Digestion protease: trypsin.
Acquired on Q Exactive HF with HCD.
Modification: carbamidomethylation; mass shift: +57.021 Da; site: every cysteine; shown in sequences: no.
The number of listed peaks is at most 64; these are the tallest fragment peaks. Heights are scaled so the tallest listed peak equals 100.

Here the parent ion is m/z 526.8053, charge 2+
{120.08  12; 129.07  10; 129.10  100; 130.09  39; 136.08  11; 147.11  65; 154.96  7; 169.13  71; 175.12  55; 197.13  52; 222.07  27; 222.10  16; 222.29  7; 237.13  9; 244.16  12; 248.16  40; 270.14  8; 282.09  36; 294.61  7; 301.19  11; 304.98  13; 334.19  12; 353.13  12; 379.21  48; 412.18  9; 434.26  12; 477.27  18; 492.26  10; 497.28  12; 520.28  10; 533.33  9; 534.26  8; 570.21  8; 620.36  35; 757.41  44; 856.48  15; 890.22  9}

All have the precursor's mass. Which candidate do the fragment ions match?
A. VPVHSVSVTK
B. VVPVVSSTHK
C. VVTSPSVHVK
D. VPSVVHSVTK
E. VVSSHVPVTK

VPVHSVSVTK, candidate A. Ion matches (b and y): 11 for A, 4 for B, 2 for C, 6 for D and 3 for E.

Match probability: 99%
What each peak is:
147.11 → y1
248.16 → y2
434.26 → y4
533.33 → y5
620.36 → y6
757.41 → y7
379.21 → y7^2
856.48 → y8
477.27 → y9^2
197.13 → b2
520.28 → b5
129.10 → y1-H2O
130.09 → y1-NH3
169.13 → a2
237.13 → int(VH)
334.19 → int(PVH)